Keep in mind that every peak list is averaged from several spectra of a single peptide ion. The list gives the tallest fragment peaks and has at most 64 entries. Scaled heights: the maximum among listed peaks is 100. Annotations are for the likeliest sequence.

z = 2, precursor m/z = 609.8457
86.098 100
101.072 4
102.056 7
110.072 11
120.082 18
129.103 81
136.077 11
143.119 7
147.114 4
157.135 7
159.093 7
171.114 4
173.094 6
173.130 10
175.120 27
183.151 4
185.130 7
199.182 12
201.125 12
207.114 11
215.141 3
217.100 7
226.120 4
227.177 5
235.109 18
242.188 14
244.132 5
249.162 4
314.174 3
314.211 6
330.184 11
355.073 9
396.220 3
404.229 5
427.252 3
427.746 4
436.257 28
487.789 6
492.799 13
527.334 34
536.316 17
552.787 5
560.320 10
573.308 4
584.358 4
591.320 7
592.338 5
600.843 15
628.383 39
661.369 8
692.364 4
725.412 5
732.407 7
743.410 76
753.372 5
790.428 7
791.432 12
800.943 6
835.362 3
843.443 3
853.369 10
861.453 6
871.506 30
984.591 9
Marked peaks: 86.10 is imm(L/I), 120.08 is imm(F), 157.14 is internal AL-CO, 173.13 is internal SL-CO, 175.12 is y1, 185.13 is internal AL, 201.13 is internal SL, 207.11 is a2, 217.10 is b2-H2O, 235.11 is b2, 242.19 is internal LK, 244.13 is internal KD, 330.18 is b3-H2O, 427.25 is y8-H2O++, 427.75 is y8-NH3++, 436.26 is y8++, 492.80 is y9++, 527.33 is y5, 536.32 is y10++, 573.31 is b5-H2O, 591.32 is b5, 600.84 is prec-H2O++, 628.38 is y6, 692.36 is b6, 743.41 is y7, 871.51 is y8, 984.59 is y9
Candidate peptides: {"FSLKDTPAALR": "99%"}
Modifications: none
Elemental formula: C55H91N15O16
Backbone bonds with an ion: 7 of 10
From protein: DNA repair protein RecN (recN, P05824)
Residues: 68-78
Order taken from the database: P7-L10

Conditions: Sampled organism(s): Escherichia coli. Method used for fragmentation: HCD.